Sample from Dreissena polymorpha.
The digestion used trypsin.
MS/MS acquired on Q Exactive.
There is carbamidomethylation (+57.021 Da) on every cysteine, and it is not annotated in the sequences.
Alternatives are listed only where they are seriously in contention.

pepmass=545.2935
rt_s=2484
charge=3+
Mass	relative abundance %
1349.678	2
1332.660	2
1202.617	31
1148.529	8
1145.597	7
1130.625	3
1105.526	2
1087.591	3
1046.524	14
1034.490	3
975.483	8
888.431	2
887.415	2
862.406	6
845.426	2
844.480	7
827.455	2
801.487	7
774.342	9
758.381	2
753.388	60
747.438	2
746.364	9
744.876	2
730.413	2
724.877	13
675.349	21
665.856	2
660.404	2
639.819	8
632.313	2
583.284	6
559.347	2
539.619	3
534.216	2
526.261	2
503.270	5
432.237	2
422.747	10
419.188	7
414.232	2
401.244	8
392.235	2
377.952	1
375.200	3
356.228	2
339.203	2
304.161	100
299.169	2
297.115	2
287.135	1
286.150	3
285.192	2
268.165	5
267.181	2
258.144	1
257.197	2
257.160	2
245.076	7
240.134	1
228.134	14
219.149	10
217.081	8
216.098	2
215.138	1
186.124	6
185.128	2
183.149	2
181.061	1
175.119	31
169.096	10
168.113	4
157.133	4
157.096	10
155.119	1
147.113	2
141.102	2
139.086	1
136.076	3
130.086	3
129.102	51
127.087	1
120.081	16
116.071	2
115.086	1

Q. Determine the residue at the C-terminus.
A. R = arginine.

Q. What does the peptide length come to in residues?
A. The peptide has 14 residues.

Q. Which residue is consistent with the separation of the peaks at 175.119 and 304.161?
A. Gap 129.042: glutamate (E), residue mass 129.043.

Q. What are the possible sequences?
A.
1. KGVAINFITRDDER (very strong, 99%)

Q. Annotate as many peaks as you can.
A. 175.12 y1, 304.16 y2, 419.19 y3, 534.22 y4, 526.26 y8++, 583.28 y9++, 639.82 y10++, 1349.68 y11, 675.35 y11++, 724.88 y12++, 753.39 y13++, 186.12 b2, 285.19 b3, 356.23 b4, 665.86 b12++, 286.15 y2-H2O, 287.14 y2-NH3, 774.34 y6-NH3, 887.42 y7-NH3, 1034.49 y8-NH3, 1148.53 y9-NH3, 1332.66 y11-NH3, 744.88 y13-NH3++, 168.11 b2-H2O, 169.10 b2-NH3, 267.18 b3-H2O, 268.17 b3-NH3, 339.20 b4-NH3, 257.20 a3, 539.62 precursor-NH3+++, 129.10 GV-CO internal, 157.10 GV internal, 157.13 AI-CO internal, 185.13 AI internal, 215.14 IT internal, 217.08 DE-CO internal, 228.13 IN internal, 245.08 DE internal, 299.17 AIN internal, 375.20 INF internal, 120.08 imm F